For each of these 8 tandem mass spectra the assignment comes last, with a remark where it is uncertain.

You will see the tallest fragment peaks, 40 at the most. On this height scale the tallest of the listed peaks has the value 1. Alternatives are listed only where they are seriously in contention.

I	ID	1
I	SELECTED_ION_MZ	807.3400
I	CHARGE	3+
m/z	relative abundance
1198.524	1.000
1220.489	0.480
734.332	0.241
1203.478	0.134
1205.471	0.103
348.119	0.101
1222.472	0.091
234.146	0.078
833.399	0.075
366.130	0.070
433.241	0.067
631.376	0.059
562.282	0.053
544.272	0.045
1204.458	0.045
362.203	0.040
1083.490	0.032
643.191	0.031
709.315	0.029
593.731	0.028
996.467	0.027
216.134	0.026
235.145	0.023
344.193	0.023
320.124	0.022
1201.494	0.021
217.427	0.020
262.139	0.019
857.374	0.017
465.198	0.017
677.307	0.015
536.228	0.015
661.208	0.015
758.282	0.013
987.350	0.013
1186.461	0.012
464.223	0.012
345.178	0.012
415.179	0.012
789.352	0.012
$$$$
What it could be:
* KSYSC(cam)DTGYRTM(ox)SEEATC(cam)TR selected as M+1 (prob. 35%)
* something else (prob. 65%)
Interpreted peaks: 1201.494 y10, 789.352 y13(2+), 216.134 b2

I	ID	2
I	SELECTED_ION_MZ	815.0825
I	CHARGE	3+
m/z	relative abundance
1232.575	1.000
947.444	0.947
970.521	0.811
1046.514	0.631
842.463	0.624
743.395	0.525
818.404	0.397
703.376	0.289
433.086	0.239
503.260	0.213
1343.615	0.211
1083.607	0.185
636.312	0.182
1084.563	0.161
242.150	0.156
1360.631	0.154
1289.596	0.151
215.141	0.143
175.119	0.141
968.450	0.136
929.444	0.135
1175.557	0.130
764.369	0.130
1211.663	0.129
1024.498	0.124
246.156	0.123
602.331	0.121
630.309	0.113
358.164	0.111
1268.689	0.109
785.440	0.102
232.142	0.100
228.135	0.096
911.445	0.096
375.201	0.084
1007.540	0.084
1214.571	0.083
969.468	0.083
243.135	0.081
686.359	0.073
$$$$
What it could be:
* K(cam)LESDLVQIQGEVEDTVQEAR (prob. 35%)
* (cam)-KLESDLVQIQGEVEDTVQEAR (prob. 30%)
* KLE(cam)SDLVQIQGEVEDTVQEAR (prob. 5%)
* KLESD(cam)LVQIQGEVEDTVQEAR (prob. 5%)
* something else (prob. 25%)
These differ only in where the modification sits.
Interpreted peaks, taking the likeliest candidate: 175.119 y1, 246.156 y2, 375.201 y3, 503.260 y4, 602.331 y5, 703.376 y6, 818.404 y7, 947.444 y8, 1046.514 y9, 1175.557 y10, 1232.575 y11, 1360.631 y12, 630.309 b5, 743.395 b6, 842.463 b7, 970.521 b8, 1083.607 b9, 1211.663 b10, 1268.689 b11, 929.444 y8-18, 1214.571 y11-18, 1343.615 y12-17, 215.141 int(LE-28), 228.135 int(VQ), 242.150 int(QI), 243.135 int(LE), 358.164 int(EVE)

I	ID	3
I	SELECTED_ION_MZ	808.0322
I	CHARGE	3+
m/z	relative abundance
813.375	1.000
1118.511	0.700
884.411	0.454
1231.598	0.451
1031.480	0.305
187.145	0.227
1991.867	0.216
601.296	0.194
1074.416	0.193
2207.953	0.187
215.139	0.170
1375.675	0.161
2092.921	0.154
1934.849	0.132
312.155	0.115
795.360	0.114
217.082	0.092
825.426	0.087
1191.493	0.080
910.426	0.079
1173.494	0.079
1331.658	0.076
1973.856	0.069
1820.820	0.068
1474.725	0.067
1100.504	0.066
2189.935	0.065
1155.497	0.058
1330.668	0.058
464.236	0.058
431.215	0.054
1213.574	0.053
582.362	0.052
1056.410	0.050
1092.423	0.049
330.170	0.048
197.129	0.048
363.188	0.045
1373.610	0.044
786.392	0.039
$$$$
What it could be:
* LTDTGN(deam)GC(cam)QGSVLSFAPDHTSEK (prob. 98%)
Modified residues: deamidation on N6 and carbamidomethylation on C8; Calculated mass: 2421.0754 Da; Mass error: -0.3 ppm; Cleavages seen: 15 of 22; Organism: Danio rerio
Interpreted peaks: 363.188 y3, 464.236 y4, 601.296 y5, 813.375 y7, 884.411 y8, 1031.480 y9, 1118.511 y10, 1231.598 y11, 1330.668 y12, 1474.725 y14, 910.426 y17(2+), 1934.849 y18, 1991.867 y19, 2092.921 y20, 2207.953 y21, 215.139 b2, 330.170 b3, 431.215 b4, 1092.423 b11, 1191.493 b12, 795.360 y7-18, 1100.504 y10-18, 1213.574 y11-18, 1973.856 y19-18, 2189.935 y21-18, 197.129 b2-18, 312.155 b3-18, 1074.416 b11-18, 1173.494 b12-18, 1373.610 b14-18, 187.145 a2, 217.082 int(TD)

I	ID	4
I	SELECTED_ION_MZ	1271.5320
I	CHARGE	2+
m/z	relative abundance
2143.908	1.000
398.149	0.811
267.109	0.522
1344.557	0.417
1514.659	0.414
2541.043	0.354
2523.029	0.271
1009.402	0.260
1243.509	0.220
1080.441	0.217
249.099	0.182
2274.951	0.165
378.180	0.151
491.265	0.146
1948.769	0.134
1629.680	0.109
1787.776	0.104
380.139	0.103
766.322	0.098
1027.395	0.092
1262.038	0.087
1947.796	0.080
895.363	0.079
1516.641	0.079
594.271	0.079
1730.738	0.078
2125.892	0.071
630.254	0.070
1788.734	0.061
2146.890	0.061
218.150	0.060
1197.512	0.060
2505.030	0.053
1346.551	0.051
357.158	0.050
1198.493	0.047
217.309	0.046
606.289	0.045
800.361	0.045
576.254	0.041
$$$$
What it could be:
* EHMPVC(cam)GTDGITYANEC(cam)DLC(cam)AK selected as M+1 (prob. 99%)
Modified residues: carbamidomethylation on C6, carbamidomethylation on C17 and carbamidomethylation on C20; Calculated mass: 2540.0440 Da; Cleavages seen: 17 of 21; Organism: Danio rerio
Interpreted peaks: 218.150 y2, 378.180 y3, 491.265 y4, 606.289 y5, 766.322 y6, 895.363 y7, 1009.402 y8, 1080.441 y9, 1243.509 y10, 1344.557 y11, 1514.659 y13, 1629.680 y14, 1730.738 y15, 1787.776 y16, 1947.796 y17, 2143.908 y19, 2274.951 y20, 267.109 b2, 398.149 b3, 594.271 b5, 1027.395 b9, 1197.512 b11, 2125.892 y19-18, 249.099 b2-18, 380.139 b3-18, 576.254 b5-18, 1262.038 prec-18(2+), 2541.043 prec, 357.158 int(PVC(cam)), 630.254 int(PVC(cam)GTD)

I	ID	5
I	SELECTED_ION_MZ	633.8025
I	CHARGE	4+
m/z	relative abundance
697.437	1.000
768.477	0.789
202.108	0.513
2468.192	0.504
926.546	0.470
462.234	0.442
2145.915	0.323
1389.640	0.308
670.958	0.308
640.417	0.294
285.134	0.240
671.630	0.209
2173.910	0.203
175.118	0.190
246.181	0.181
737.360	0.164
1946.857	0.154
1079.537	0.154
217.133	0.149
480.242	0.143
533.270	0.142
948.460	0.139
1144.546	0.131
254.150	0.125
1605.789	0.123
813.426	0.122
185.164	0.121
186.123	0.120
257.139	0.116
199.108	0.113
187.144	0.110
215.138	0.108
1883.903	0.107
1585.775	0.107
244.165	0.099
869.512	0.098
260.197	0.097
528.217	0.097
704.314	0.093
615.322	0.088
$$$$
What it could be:
* HFNEYRDELK(cam)PFM(ox)DDYLVK (prob. 25%)
* HFNEYRDE(cam)LKPFM(ox)DDYLVK (prob. 5%)
* something else (prob. 70%)
These differ only in where the modification sits.
Interpreted peaks, taking the likeliest candidate: 246.181 y2, 285.134 b2, 528.217 b4, 1389.640 b10, 670.958 b15(3+), 2173.910 b16, 1079.537 y9-64, 1946.857 b15-64, 257.139 a2, 2145.915 a16

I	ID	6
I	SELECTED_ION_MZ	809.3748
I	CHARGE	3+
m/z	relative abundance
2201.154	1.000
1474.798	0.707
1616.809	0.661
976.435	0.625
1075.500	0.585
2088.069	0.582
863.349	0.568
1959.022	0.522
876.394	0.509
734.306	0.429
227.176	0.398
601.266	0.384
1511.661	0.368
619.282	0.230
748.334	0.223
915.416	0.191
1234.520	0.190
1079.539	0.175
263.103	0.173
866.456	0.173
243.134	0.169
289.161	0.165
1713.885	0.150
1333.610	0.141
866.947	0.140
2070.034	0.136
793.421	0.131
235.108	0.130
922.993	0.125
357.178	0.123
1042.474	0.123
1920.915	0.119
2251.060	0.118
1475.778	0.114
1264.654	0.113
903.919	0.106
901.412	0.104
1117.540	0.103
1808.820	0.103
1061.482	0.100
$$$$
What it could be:
* N(deam)FAPLDQQYSSVVLEDSQDNR (prob. 85%)
* something else (prob. 15%)
Modified residues: deamidation on N1; Calculated mass: 2425.1034 Da; Mass error: -0.3 ppm; Cleavages seen: 8 of 20
Interpreted peaks: 289.161 y2, 619.282 y5, 734.306 y6, 863.349 y7, 976.435 y8, 1075.500 y9, 263.103 b2, 915.416 b8, 601.266 y5-18, 1333.610 b12-18, 235.108 a2, 357.178 int(LDQ)

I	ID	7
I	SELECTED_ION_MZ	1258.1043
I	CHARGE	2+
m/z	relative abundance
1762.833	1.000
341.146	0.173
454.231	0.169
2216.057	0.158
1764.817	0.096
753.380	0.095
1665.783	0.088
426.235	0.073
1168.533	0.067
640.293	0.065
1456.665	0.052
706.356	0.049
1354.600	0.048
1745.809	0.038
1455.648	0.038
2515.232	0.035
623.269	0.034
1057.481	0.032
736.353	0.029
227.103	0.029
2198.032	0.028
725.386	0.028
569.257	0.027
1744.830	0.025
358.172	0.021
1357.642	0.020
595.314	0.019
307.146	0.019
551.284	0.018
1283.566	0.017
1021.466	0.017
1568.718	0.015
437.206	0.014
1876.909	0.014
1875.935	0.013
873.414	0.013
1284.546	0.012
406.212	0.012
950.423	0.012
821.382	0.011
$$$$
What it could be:
* DAIPENLPPLTADFAEDK(cam)DVC(cam)K (prob. 60%)
* DAIPENLPPLTADFAEDKD(cam)VC(cam)K (prob. 10%)
* something else (prob. 30%)
These differ only in where the modification sits.
Interpreted peaks, taking the likeliest candidate: 307.146 y2, 406.212 y3, 706.356 y5, 821.382 y6, 950.423 y7, 1021.466 y8, 1168.533 y9, 1283.566 y10, 1354.600 y11, 1455.648 y12, 1568.718 y13, 1665.783 y14, 1762.833 y15, 1875.935 y16, 2216.057 y19, 640.293 b6, 753.380 b7, 1744.830 y15-18, 1745.809 y15-17, 873.414 y15-17(2+), 2198.032 y19-18, 623.269 b6-17, 736.353 b7-17, 725.386 a7, 227.103 int(PE), 341.146 int(PEN), 454.231 int(IPEN), 551.284 int(PENLP), 595.314 int(PPLTAD)

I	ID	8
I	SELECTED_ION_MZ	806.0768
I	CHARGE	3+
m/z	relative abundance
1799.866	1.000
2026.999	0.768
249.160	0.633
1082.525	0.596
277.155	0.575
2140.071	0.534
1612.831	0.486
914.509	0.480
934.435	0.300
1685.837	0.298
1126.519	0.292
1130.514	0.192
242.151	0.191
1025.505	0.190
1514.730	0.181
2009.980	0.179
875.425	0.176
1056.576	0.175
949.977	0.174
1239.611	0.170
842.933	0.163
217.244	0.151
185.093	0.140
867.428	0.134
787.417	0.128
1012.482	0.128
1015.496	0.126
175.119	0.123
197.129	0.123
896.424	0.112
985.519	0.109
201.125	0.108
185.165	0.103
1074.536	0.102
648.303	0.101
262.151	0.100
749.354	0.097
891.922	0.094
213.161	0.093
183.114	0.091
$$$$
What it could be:
* IYLGAVN(deam)GIFQLNHNLQEESR (prob. 98%)
Modified residues: deamidation on N7; Calculated mass: 2415.2183 Da; Mass error: -4.0 ppm; Cleavages seen: 13 of 20
Interpreted peaks: 175.119 y1, 262.151 y2, 648.303 y5, 875.425 y7, 1012.482 y8, 1126.519 y9, 1239.611 y10, 1514.730 y12, 842.933 y14(2+), 1799.866 y15, 949.977 y16(2+), 2026.999 y18, 2140.071 y19, 277.155 b2, 749.354 y12-17(2+), 891.922 y15-17(2+), 2009.980 y18-17, 249.160 a2, 242.151 int(QL)

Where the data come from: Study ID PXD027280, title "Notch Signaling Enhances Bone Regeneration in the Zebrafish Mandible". Material from Danio rerio was analysed. Peptides were generated by digestion with trypsin. The data come from Q Exactive HF. Note that fragments of known charge are reported as if singly charged.